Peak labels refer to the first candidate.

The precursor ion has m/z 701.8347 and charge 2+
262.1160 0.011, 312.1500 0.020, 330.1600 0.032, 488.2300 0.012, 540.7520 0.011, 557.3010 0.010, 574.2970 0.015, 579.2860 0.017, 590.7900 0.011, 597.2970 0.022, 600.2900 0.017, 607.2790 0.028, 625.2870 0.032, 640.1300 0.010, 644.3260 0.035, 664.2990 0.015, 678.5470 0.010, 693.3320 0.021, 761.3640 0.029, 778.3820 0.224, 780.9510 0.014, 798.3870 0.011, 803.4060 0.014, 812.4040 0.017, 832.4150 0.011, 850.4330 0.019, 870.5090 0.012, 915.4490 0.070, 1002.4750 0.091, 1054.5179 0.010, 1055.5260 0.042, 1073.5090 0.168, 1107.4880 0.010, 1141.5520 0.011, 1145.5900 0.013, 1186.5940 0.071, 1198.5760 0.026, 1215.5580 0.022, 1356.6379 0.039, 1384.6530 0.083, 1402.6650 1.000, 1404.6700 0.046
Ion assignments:
| m/z | ion |
|---|---|
| 1402.6650 | p |
| 778.3820 | y7 |
| 1073.5090 | y10 |
| 1002.4750 | y9 |
| 1186.5940 | y11 |
| 915.4490 | y8 |
| 644.3260 | y12^2+ |
| 330.1600 | b3 |
| 625.2870 | b6 |
| 761.3640 | y7-NH3 |
| 607.2790 | b6-H2O |
| 1198.5760 | b12 |
| 597.2970 | a6 |
| 693.3320 | p-NH3^2+ |
| 312.1500 | b3-H2O |
| 850.4330 | b8 |
| 574.2970 | internal PKGFSG |
| 664.2990 | y6-NH3 |
| 488.2300 | b5 |
| 590.7900 | b12-H2O^2+ |
| 1141.5520 | b11 |
| 262.1160 | y2 |
| 832.4150 | b8-H2O |
| 1054.5179 | b10 |
Best candidate: DTIASHPKGFSGW, secure, 99%
Chemical formula: C64H91N17O19; Theoretical neutral mass: 1401.6677 Da; Precursor error: -9.2 ppm; Explained intensity: 83%; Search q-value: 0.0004; Stretches of unproven order: P7-K8, G9-F10

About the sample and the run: The analysed material came from Homo sapiens. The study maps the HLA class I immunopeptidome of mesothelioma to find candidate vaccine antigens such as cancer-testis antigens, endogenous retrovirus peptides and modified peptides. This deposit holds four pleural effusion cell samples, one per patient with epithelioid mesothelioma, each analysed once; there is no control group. Experimental condition: material: pleural effusion cells; clinical group: epithelioid malignant pleural mesothelioma; extract: HLA class I peptides (W6/32 immunoprecipitation). Data were acquired on peptides that had not been treated with a protease. The mass spectrometer used for acquisition was Bruker Daltonics timsTOF series.